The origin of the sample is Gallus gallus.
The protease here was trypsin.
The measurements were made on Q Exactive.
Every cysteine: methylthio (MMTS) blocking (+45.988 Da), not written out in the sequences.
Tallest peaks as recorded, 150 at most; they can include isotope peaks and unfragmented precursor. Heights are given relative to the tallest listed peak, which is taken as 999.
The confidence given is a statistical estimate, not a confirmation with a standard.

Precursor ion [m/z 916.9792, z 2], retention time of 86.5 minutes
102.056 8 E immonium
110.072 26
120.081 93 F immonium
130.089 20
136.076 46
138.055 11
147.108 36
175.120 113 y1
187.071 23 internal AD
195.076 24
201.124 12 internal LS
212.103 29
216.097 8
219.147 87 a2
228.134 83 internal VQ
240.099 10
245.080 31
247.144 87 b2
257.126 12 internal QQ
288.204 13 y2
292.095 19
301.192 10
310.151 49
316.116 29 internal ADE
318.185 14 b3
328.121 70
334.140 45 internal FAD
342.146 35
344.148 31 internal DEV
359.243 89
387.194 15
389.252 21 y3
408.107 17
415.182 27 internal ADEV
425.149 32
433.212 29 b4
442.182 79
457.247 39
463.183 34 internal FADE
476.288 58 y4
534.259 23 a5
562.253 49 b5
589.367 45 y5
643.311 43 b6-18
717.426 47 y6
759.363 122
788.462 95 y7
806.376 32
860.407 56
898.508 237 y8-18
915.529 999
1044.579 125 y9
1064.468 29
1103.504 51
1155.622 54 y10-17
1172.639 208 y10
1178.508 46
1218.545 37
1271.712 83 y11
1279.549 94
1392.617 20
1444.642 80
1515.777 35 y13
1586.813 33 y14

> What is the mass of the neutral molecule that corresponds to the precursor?
With 1.00728 as the proton mass, (m/z − 1.00728) × 2 = 1831.944 Da.

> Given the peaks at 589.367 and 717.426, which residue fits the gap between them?
A difference of 128.059 is observed; it matches glutamine (Q), residue mass 128.059.

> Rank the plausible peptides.
1) VFADEVQQQAQLSTIR - high

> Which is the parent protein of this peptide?
Eukaryotic translation initiation factor 3 subunit L (EIF3L, Q5F428), residues 446 to 461.

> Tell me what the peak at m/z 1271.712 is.
m/z 1271.712 corresponds to y11, i.e. the last 11 residues (VQQQAQLSTIR), charge 1+.

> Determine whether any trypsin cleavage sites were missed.
Zero missed sites.